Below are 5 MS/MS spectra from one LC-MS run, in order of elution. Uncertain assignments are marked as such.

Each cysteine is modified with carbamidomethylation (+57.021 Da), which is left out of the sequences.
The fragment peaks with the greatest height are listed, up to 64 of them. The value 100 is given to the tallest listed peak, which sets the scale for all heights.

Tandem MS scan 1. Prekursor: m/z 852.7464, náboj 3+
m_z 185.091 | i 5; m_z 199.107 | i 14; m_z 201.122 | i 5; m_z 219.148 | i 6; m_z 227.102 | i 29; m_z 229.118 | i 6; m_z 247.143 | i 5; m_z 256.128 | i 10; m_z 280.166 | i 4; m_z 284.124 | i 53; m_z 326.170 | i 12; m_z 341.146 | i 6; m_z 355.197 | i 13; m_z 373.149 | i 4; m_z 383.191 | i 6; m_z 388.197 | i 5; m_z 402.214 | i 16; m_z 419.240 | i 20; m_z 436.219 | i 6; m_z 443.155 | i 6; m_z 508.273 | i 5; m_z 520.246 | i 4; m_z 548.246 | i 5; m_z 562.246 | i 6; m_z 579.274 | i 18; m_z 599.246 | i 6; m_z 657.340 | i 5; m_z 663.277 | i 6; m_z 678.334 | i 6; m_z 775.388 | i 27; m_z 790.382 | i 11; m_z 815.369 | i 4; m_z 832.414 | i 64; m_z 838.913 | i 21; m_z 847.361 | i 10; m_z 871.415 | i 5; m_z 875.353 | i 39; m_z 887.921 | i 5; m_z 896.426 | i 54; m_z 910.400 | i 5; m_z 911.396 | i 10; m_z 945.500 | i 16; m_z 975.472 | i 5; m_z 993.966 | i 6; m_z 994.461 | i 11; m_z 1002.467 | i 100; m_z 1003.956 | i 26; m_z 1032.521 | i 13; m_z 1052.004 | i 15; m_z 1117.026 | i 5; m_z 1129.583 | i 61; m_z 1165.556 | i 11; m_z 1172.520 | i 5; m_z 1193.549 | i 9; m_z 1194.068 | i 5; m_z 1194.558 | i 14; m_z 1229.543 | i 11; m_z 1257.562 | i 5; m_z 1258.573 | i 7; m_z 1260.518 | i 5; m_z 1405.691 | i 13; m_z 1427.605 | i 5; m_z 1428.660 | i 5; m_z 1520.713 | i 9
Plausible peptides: {"GIGPEVPDDRDFEPSLGPVCPFR": "near certain"}
Matched intensity: 71%; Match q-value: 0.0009; Order not fixed by the main ion series: G1-I2, G3-E5, P7-D8, F12-E13, P21-R23
Ion assignments:
m_z 185.091 | i 5 | annotation int. PS; m_z 199.107 | i 14 | annotation int. PE-CO; m_z 201.122 | i 5 | annotation int. SL; m_z 219.148 | i 6 | annotation none; m_z 227.102 | i 29 | annotation int. PE; m_z 229.118 | i 6 | annotation int. EV; m_z 247.143 | i 5 | annotation none; m_z 256.128 | i 10 | annotation none; m_z 280.166 | i 4 | annotation none; m_z 284.124 | i 53 | annotation int. GPE; m_z 326.170 | i 12 | annotation int. PEV; m_z 341.146 | i 6 | annotation none; m_z 355.197 | i 13 | annotation int. PSLG; m_z 373.149 | i 4 | annotation none; m_z 383.191 | i 6 | annotation int. GPEV; m_z 388.197 | i 5 | annotation y6++; m_z 402.214 | i 16 | annotation y3-NH3; m_z 419.240 | i 20 | annotation y3; m_z 436.219 | i 6 | annotation b5-H2O; m_z 443.155 | i 6 | annotation none; m_z 508.273 | i 5 | annotation none; m_z 520.246 | i 4 | annotation none; m_z 548.246 | i 5 | annotation int. RDFE; m_z 562.246 | i 6 | annotation y4-NH3; m_z 579.274 | i 18 | annotation y4; m_z 599.246 | i 6 | annotation none; m_z 657.340 | i 5 | annotation none; m_z 663.277 | i 6 | annotation none; m_z 678.334 | i 6 | annotation y5; m_z 775.388 | i 27 | annotation y6; m_z 790.382 | i 11 | annotation none; m_z 815.369 | i 4 | annotation none; m_z 832.414 | i 64 | annotation y7; m_z 838.913 | i 21 | annotation y14++; m_z 847.361 | i 10 | annotation none; m_z 871.415 | i 5 | annotation none; m_z 875.353 | i 39 | annotation none; m_z 887.921 | i 5 | annotation y15-NH3++; m_z 896.426 | i 54 | annotation y15++; m_z 910.400 | i 5 | annotation none; m_z 911.396 | i 10 | annotation none; m_z 945.500 | i 16 | annotation y8; m_z 975.472 | i 5 | annotation none; m_z 993.966 | i 6 | annotation y17-NH3++; m_z 994.461 | i 11 | annotation y17-NH3++ iso1; m_z 1002.467 | i 100 | annotation y17++; m_z 1003.956 | i 26 | annotation none; m_z 1032.521 | i 13 | annotation y9; m_z 1052.004 | i 15 | annotation y18++; m_z 1117.026 | i 5 | annotation none; m_z 1129.583 | i 61 | annotation y10; m_z 1165.556 | i 11 | annotation none; m_z 1172.520 | i 5 | annotation none; m_z 1193.549 | i 9 | annotation y21++; m_z 1194.068 | i 5 | annotation none; m_z 1194.558 | i 14 | annotation none; m_z 1229.543 | i 11 | annotation none; m_z 1257.562 | i 5 | annotation none; m_z 1258.573 | i 7 | annotation none; m_z 1260.518 | i 5 | annotation none; m_z 1405.691 | i 13 | annotation y12; m_z 1427.605 | i 5 | annotation none; m_z 1428.660 | i 5 | annotation none; m_z 1520.713 | i 9 | annotation y13

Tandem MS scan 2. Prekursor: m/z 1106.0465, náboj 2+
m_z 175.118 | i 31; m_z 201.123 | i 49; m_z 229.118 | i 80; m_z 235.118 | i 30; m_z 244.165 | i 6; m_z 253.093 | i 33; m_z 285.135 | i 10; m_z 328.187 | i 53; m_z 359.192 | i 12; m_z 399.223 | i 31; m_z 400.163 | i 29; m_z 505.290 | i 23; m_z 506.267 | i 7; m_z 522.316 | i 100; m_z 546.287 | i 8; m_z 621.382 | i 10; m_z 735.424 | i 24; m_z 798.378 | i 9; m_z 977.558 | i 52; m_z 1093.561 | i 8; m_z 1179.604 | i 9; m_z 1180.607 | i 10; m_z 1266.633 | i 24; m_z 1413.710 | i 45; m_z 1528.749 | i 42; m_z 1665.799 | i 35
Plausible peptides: {"DLVAFHDFSSDLENVPHLR": "near certain"}
Matched intensity: 96%; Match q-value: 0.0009; Order not fixed by the main ion series: D1-L2, S10-D11, L12-E13, P16-L18
Ion assignments:
m_z 175.118 | i 31 | annotation y1; m_z 201.123 | i 49 | annotation a2; m_z 229.118 | i 80 | annotation b2; m_z 235.118 | i 30 | annotation int. PH; m_z 244.165 | i 6 | annotation none; m_z 253.093 | i 33 | annotation int. HD; m_z 285.135 | i 10 | annotation int. FH; m_z 328.187 | i 53 | annotation b3; m_z 359.192 | i 12 | annotation none; m_z 399.223 | i 31 | annotation b4; m_z 400.163 | i 29 | annotation int. FHD; m_z 505.290 | i 23 | annotation y4-NH3; m_z 506.267 | i 7 | annotation none; m_z 522.316 | i 100 | annotation y4; m_z 546.287 | i 8 | annotation b5; m_z 621.382 | i 10 | annotation y5; m_z 735.424 | i 24 | annotation y6; m_z 798.378 | i 9 | annotation b7; m_z 977.558 | i 52 | annotation y8; m_z 1093.561 | i 8 | annotation none; m_z 1179.604 | i 9 | annotation y10; m_z 1180.607 | i 10 | annotation y10 iso1; m_z 1266.633 | i 24 | annotation y11; m_z 1413.710 | i 45 | annotation y12; m_z 1528.749 | i 42 | annotation y13; m_z 1665.799 | i 35 | annotation y14

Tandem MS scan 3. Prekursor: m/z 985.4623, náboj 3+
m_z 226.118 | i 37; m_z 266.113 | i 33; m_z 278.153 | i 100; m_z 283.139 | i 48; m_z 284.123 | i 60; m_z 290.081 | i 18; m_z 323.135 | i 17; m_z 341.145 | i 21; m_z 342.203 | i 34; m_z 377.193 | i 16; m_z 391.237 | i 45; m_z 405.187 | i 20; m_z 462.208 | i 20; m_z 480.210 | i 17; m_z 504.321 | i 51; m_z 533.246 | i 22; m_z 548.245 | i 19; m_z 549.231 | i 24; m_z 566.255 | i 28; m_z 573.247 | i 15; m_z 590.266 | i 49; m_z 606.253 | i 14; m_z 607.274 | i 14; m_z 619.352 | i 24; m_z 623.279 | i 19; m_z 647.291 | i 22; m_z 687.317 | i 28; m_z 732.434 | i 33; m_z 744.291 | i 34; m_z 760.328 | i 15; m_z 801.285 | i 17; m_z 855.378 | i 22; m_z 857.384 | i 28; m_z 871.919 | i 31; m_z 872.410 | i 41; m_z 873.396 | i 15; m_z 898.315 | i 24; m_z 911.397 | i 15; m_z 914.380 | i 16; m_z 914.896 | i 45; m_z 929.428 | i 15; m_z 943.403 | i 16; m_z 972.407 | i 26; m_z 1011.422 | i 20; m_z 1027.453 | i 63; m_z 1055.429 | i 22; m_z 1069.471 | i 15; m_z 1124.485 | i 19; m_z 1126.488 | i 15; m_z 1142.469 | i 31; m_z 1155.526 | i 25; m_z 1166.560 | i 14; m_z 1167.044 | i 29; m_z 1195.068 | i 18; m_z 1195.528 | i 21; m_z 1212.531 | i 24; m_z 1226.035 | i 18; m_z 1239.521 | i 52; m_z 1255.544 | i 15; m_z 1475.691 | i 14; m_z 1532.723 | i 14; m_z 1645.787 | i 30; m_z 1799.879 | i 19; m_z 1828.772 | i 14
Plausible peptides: {"GPEGPQGPP[Oxidation]GHQGPP[Oxidation]GPDECEILDIIMK": "likely"}
Ion assignments:
m_z 226.118 | i 37 | annotation int. PQ; m_z 266.113 | i 33 | annotation b3-H2O; m_z 278.153 | i 100 | annotation y2; m_z 283.139 | i 48 | annotation int. GPQ; m_z 284.123 | i 60 | annotation b3; m_z 290.081 | i 18 | annotation int. EC; m_z 323.135 | i 17 | annotation b4-H2O; m_z 341.145 | i 21 | annotation b4; m_z 342.203 | i 34 | annotation int. ILD; m_z 377.193 | i 16 | annotation none; m_z 391.237 | i 45 | annotation y3; m_z 405.187 | i 20 | annotation int. PP[Oxidation]GH; m_z 462.208 | i 20 | annotation none; m_z 480.210 | i 17 | annotation int. PP[Oxidation]GPD; m_z 504.321 | i 51 | annotation y4; m_z 533.246 | i 22 | annotation int. PP[Oxidation]GHQ; m_z 548.245 | i 19 | annotation b6-H2O; m_z 549.231 | i 24 | annotation b6-NH3; m_z 566.255 | i 28 | annotation b6; m_z 573.247 | i 15 | annotation none; m_z 590.266 | i 49 | annotation int. PP[Oxidation]GHQG; m_z 606.253 | i 14 | annotation b7-NH3; m_z 607.274 | i 14 | annotation none; m_z 619.352 | i 24 | annotation y5; m_z 623.279 | i 19 | annotation b7; m_z 647.291 | i 22 | annotation none; m_z 687.317 | i 28 | annotation none; m_z 732.434 | i 33 | annotation y6; m_z 744.291 | i 34 | annotation int. PDECEI; m_z 760.328 | i 15 | annotation none; m_z 801.285 | i 17 | annotation none; m_z 855.378 | i 22 | annotation none; m_z 857.384 | i 28 | annotation none; m_z 871.919 | i 31 | annotation y15++; m_z 872.410 | i 41 | annotation none; m_z 873.396 | i 15 | annotation none; m_z 898.315 | i 24 | annotation none; m_z 911.397 | i 15 | annotation none; m_z 914.380 | i 16 | annotation none; m_z 914.896 | i 45 | annotation none; m_z 929.428 | i 15 | annotation none; m_z 943.403 | i 16 | annotation none; m_z 972.407 | i 26 | annotation none; m_z 1011.422 | i 20 | annotation none; m_z 1027.453 | i 63 | annotation b11; m_z 1055.429 | i 22 | annotation b21++; m_z 1069.471 | i 15 | annotation none; m_z 1124.485 | i 19 | annotation none; m_z 1126.488 | i 15 | annotation none; m_z 1142.469 | i 31 | annotation none; m_z 1155.526 | i 25 | annotation b12; m_z 1166.560 | i 14 | annotation y21++; m_z 1167.044 | i 29 | annotation none; m_z 1195.068 | i 18 | annotation y22++; m_z 1195.528 | i 21 | annotation b13-NH3; m_z 1212.531 | i 24 | annotation b13; m_z 1226.035 | i 18 | annotation b24++; m_z 1239.521 | i 52 | annotation none; m_z 1255.544 | i 15 | annotation none; m_z 1475.691 | i 14 | annotation y12; m_z 1532.723 | i 14 | annotation y13; m_z 1645.787 | i 30 | annotation y14; m_z 1799.879 | i 19 | annotation y16; m_z 1828.772 | i 14 | annotation none

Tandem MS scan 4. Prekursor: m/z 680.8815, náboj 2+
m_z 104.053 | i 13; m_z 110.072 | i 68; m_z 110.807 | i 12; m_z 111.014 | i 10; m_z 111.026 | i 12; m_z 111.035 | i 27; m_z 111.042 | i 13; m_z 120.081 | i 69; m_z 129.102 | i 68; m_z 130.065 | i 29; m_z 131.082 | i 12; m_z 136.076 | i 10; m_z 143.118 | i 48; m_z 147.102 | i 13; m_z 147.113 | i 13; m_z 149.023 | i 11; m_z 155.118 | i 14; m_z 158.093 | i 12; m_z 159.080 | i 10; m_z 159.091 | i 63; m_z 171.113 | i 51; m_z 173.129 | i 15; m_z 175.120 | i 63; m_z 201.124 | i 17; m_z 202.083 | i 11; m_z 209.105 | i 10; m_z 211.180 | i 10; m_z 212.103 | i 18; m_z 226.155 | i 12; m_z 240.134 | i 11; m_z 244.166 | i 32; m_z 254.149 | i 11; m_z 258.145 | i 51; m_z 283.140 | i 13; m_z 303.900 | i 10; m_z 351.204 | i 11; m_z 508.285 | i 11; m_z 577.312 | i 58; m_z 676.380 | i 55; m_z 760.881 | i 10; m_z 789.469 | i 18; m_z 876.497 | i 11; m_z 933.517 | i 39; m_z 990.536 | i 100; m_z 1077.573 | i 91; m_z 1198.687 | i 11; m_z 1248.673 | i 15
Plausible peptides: {"LGLSGGSLVSMLAR": "near certain"}
Matched intensity: 51%; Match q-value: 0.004; Order not fixed by the main ion series: L1-G2, S10-A13
Ion assignments:
m_z 104.053 | i 13 | annotation imm M; m_z 110.072 | i 68 | annotation none; m_z 110.807 | i 12 | annotation none; m_z 111.014 | i 10 | annotation none; m_z 111.026 | i 12 | annotation none; m_z 111.035 | i 27 | annotation none; m_z 111.042 | i 13 | annotation none; m_z 120.081 | i 69 | annotation none; m_z 129.102 | i 68 | annotation none; m_z 130.065 | i 29 | annotation none; m_z 131.082 | i 12 | annotation none; m_z 136.076 | i 10 | annotation none; m_z 143.118 | i 48 | annotation a2; m_z 147.102 | i 13 | annotation none; m_z 147.113 | i 13 | annotation none; m_z 149.023 | i 11 | annotation none; m_z 155.118 | i 14 | annotation none; m_z 158.093 | i 12 | annotation y1-NH3; m_z 159.080 | i 10 | annotation none; m_z 159.091 | i 63 | annotation none; m_z 171.113 | i 51 | annotation b2; m_z 173.129 | i 15 | annotation int. LS-CO; m_z 175.120 | i 63 | annotation y1; m_z 201.124 | i 17 | annotation int. LS; m_z 202.083 | i 11 | annotation int. SGG; m_z 209.105 | i 10 | annotation none; m_z 211.180 | i 10 | annotation none; m_z 212.103 | i 18 | annotation none; m_z 226.155 | i 12 | annotation none; m_z 240.134 | i 11 | annotation int. GLS-H2O; m_z 244.166 | i 32 | annotation none; m_z 254.149 | i 11 | annotation none; m_z 258.145 | i 51 | annotation int. GLS; m_z 283.140 | i 13 | annotation none; m_z 303.900 | i 10 | annotation none; m_z 351.204 | i 11 | annotation none; m_z 508.285 | i 11 | annotation none; m_z 577.312 | i 58 | annotation y5; m_z 676.380 | i 55 | annotation y6; m_z 760.881 | i 10 | annotation none; m_z 789.469 | i 18 | annotation y7; m_z 876.497 | i 11 | annotation y8; m_z 933.517 | i 39 | annotation y9; m_z 990.536 | i 100 | annotation y10; m_z 1077.573 | i 91 | annotation y11; m_z 1198.687 | i 11 | annotation none; m_z 1248.673 | i 15 | annotation none

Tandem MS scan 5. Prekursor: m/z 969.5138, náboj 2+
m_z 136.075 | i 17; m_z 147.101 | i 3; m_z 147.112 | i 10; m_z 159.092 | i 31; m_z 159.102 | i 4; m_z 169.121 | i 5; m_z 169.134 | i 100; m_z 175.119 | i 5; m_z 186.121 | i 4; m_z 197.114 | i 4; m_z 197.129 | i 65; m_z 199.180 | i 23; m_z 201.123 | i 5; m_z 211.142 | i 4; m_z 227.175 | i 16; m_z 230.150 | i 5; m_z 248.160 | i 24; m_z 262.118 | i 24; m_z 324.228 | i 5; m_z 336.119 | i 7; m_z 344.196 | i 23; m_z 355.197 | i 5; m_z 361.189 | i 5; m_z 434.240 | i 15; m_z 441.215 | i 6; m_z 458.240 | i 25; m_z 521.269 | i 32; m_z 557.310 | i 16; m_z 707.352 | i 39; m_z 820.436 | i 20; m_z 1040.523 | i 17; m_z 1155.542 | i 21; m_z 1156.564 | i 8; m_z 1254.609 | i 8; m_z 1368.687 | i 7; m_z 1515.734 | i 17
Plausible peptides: {"ILPVFNVDGYIWSWTK": "near certain"}
Matched intensity: 91%; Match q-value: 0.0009; Order not fixed by the main ion series: F5-N6, G9-Y10
Ion assignments:
m_z 136.075 | i 17 | annotation imm Y; m_z 147.101 | i 3 | annotation none; m_z 147.112 | i 10 | annotation y1; m_z 159.092 | i 31 | annotation imm W; m_z 159.102 | i 4 | annotation none; m_z 169.121 | i 5 | annotation none; m_z 169.134 | i 100 | annotation int. PV-CO; m_z 175.119 | i 5 | annotation none; m_z 186.121 | i 4 | annotation none; m_z 197.114 | i 4 | annotation none; m_z 197.129 | i 65 | annotation int. PV; m_z 199.180 | i 23 | annotation a2; m_z 201.123 | i 5 | annotation none; m_z 211.142 | i 4 | annotation int. LP; m_z 227.175 | i 16 | annotation b2; m_z 230.150 | i 5 | annotation y2-H2O; m_z 248.160 | i 24 | annotation y2; m_z 262.118 | i 24 | annotation int. FN; m_z 324.228 | i 5 | annotation b3; m_z 336.119 | i 7 | annotation int. DGY; m_z 344.196 | i 23 | annotation int. PVF; m_z 355.197 | i 5 | annotation none; m_z 361.189 | i 5 | annotation int. VFN; m_z 434.240 | i 15 | annotation y3; m_z 441.215 | i 6 | annotation none; m_z 458.240 | i 25 | annotation int. PVFN; m_z 521.269 | i 32 | annotation y4; m_z 557.310 | i 16 | annotation int. PVFNV; m_z 707.352 | i 39 | annotation y5; m_z 820.436 | i 20 | annotation y6; m_z 1040.523 | i 17 | annotation y8; m_z 1155.542 | i 21 | annotation y9; m_z 1156.564 | i 8 | annotation none; m_z 1254.609 | i 8 | annotation y10; m_z 1368.687 | i 7 | annotation none; m_z 1515.734 | i 17 | annotation y12

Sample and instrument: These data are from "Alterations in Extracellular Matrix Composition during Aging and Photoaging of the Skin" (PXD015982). Sample species: Homo sapiens. The study examines how intrinsic aging and photoaging change the proteomic composition of the human dermal extracellular matrix. Skin from six donors in two groups (likely young and aged) was sampled at the hip, the inner arm (sun-protected) and the forearm (sun-exposed). Each sample was split into sequential cellular, soluble ECM and insoluble ECM fractions, which were analysed separately. Sample conditions: material: skin, inner arm (sun-protected); extract: cellular fraction (NaCl/CHAPS). The protease used was trypsin. Run on LTQ Orbitrap Velos.